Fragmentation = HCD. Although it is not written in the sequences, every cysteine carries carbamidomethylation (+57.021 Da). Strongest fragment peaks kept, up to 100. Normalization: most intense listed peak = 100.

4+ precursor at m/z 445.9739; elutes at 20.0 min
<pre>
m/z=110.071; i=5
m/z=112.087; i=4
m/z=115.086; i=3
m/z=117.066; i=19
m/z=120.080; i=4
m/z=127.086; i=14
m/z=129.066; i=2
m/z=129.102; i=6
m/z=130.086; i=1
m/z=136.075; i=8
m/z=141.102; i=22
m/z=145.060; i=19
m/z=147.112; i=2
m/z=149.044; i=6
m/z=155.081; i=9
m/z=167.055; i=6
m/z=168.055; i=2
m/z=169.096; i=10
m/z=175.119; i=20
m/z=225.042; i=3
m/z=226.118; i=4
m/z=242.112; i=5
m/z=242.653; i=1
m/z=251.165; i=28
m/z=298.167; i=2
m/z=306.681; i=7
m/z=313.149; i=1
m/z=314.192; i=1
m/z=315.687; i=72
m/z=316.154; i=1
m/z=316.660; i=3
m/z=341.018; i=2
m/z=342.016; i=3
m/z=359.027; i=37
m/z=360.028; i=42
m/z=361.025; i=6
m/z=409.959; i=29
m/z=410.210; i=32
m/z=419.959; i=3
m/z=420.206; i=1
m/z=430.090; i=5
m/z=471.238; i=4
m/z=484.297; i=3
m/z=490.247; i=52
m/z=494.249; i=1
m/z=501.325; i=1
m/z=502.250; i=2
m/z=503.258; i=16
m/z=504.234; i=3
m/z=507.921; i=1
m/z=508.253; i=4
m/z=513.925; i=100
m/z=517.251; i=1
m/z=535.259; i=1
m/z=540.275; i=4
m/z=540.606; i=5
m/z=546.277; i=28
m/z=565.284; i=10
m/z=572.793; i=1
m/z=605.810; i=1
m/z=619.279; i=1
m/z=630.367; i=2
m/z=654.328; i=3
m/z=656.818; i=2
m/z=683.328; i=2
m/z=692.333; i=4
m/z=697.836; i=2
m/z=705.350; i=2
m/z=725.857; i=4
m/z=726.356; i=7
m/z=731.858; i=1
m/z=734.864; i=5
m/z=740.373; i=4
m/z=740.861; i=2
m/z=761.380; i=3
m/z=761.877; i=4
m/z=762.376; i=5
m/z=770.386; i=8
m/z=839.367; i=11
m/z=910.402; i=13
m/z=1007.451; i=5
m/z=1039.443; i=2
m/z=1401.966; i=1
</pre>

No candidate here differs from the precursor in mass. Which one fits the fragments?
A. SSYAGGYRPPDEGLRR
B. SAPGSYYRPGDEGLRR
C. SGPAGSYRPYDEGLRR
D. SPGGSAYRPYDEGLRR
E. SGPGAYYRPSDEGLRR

C fits best.

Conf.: high
Fragment assignments: 112.087 = imm. R-NH3, 117.066 = a2, 127.086 = internal-GP-CO, 129.066 = internal-AG, 136.075 = imm. Y, 141.102 = internal-PA-CO, 145.060 = b2, 155.081 = internal-GP, 169.096 = internal-PA, 175.119 = y1, 226.118 = internal-GPA, 242.112 = b3, 242.653 = y4-NH3 2+, 251.165 = y4 2+, 306.681 = y5-H2O 2+, 313.149 = b4, 314.192 = y2-NH3, 315.687 = y5 2+, 409.959 = y14 4+, 410.210 = y14 4+ 13C, 471.238 = y11 3+, 484.297 = y4-NH3, 490.247 = y12 3+, 494.249 = y8-H2O 2+, 501.325 = y4, 503.258 = y8 2+, 513.925 = y13 3+, 546.277 = y14 3+, 565.284 = y15 3+, 572.793 = y9-NH3 2+, 630.367 = y5, 654.328 = y10-NH3 2+, 697.836 = y11-NH3 2+, 725.857 = y12-H2O 2+, 726.356 = y12-NH3 2+, 734.864 = y12 2+, 761.380 = y13-H2O 2+, 761.877 = y13-NH3 2+, 762.376 = y13-NH3 2+ 13C, 770.386 = y13 2+